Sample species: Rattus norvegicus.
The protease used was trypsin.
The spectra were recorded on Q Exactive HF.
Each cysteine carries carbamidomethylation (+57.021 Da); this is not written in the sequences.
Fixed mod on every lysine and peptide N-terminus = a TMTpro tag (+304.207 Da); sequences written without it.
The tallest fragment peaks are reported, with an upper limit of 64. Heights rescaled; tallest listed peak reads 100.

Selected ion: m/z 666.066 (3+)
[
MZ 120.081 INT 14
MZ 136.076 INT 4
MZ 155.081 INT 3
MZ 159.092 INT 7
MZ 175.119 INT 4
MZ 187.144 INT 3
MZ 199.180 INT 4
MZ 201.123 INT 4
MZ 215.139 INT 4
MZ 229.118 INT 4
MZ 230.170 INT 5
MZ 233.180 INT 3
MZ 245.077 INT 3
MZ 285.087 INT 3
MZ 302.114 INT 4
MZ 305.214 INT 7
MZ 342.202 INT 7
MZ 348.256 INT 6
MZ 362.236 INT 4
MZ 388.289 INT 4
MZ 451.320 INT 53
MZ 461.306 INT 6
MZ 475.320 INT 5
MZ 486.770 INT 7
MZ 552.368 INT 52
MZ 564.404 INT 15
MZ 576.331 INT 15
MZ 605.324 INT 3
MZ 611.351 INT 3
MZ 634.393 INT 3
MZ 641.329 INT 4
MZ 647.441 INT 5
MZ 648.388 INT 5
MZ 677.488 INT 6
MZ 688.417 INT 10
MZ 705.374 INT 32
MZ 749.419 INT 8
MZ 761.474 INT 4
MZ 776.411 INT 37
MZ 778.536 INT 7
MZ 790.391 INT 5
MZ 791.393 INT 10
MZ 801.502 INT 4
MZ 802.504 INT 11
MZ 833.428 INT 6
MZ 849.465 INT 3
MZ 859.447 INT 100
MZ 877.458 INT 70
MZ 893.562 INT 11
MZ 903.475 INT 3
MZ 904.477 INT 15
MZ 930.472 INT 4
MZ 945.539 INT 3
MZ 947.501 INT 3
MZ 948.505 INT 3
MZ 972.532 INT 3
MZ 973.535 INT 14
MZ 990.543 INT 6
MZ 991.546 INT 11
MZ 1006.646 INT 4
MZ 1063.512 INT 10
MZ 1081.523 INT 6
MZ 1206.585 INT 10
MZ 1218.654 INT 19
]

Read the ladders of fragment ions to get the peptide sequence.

The precursor appears at m/z 666.066 with charge 3+; its neutral mass is 1995.176 Da.

y fragments, read from the C-terminus, starting with one water and one proton (19.018):
y1 451.320: +432.302 = K(+304.21)
y2 552.368: +101.048 = T
y4 778.536: +226.168 = a gap consistent with L/I + L/I
y5 893.562: +115.026 = D
y6 1006.646: +113.084 = L/I
Last y ion to MH+: 989.54 = residues left unassigned

b series from the N-terminal end, starting value H+ (1.007):
b1 362.236: +361.229 = G with the terminal +304.21
b2 461.306: +99.070 = V
b3 576.331: +115.025 = D
b4 705.374: +129.043 = E
b5 776.411: +71.037 = A
b6 877.458: +101.047 = T
b7 990.543: +113.085 = L/I
b9 1218.654: +228.111 = possibly D + L/I, or E + V, or M + P

Putting the steps together: GVDEATLLD[gap 226.168]TK. This is not a full sequence. L is written for L/I.

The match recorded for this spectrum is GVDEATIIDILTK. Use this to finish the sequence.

226.168 Da is IL, whose residues add up to 226.168.
The peptide's calculated mass is 1995.175 Da.

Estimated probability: 99%
Assignments: 451.320 (y1); 552.368 (y2); 778.536 (y4); 893.562 (y5); 1006.646 (y6); 362.236 (b1); 461.306 (b2); 576.331 (b3); 705.374 (b4); 776.411 (b5); 877.458 (b6); 990.543 (b7); 1218.654 (b9); 647.441 (y3-H2O); 859.447 (b6-H2O); 972.532 (b7-H2O); 849.465 (a6); 187.144 (internal-TI-CO); 201.123 (internal-ID-CO); 215.139 (internal-TI); 229.118 (internal-ID); 245.077 (internal-DE); 342.202 (internal-IID); 305.214 (whole tag)